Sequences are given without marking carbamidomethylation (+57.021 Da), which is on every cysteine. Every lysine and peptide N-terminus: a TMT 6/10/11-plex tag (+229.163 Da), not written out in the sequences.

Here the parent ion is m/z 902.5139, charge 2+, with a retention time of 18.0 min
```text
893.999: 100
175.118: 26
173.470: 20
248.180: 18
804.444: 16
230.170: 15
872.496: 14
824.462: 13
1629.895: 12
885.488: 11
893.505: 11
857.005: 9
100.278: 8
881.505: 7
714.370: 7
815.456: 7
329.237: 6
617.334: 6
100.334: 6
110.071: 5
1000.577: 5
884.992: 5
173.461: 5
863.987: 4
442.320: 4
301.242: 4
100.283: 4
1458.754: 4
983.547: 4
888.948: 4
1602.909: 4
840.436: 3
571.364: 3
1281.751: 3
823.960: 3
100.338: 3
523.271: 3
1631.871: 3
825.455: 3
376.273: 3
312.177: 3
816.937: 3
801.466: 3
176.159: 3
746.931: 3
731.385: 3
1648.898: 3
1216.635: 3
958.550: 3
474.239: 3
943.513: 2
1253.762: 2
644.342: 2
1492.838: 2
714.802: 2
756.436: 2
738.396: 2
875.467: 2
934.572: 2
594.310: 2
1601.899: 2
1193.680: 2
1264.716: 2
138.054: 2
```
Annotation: y1 175.118, y2 312.177, y4 523.271, y5 594.310, y7 804.444, y10^2 617.334, y12^2 738.396, b1 329.237, b2 442.320, b3 571.364, b6 1000.577, b9 1281.751, b11 1492.838, b11^2 746.931, b12 1629.895, b12^2 815.456, y8-NH3 943.513, y10-NH3 1216.635, y12-NH3 1458.754, b6-NH3 983.547, b8-NH3 1193.680, b9-NH3 1264.716, a1 301.242, a9 1253.762, a12 1601.899, precursor-H2O^2 893.505, precursor-NH3^2 893.999, immonium H 110.071, whole tag 230.170, a12 isotope 1602.909
Candidate sequences:
1. VLECIRPLAPNHR - 99%
Modifications: only the fixed ones
Chemical formula: C76[13C]4H135N24[15N]O20S
Precursor mass error: -0.4 ppm
Share of listed intensity explained: 59%
Cleavages seen: 8 of 12
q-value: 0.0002
Source protein: trimethyllysine dioxygenase (CTHT_0067480, G0SGT3)
Precursor neutral mass: 1803.013 Da
Residues whose order the peaks leave open: C4-R6, P7-L8, P10-N11

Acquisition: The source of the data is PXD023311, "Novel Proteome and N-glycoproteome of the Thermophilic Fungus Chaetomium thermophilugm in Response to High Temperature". The sample derives from Thermochaetoides thermophila. Experimental condition: strain: CGMCC 3.17990; material: mycelium; medium: CCM medium; time: 3 days growth; temperature: 30, 50 and 55 °C mixed in one TMT set; fraction: 14. Digestion protease: trypsin. Fragmentation was carried out by HCD, with Q Exactive Plus as the instrument.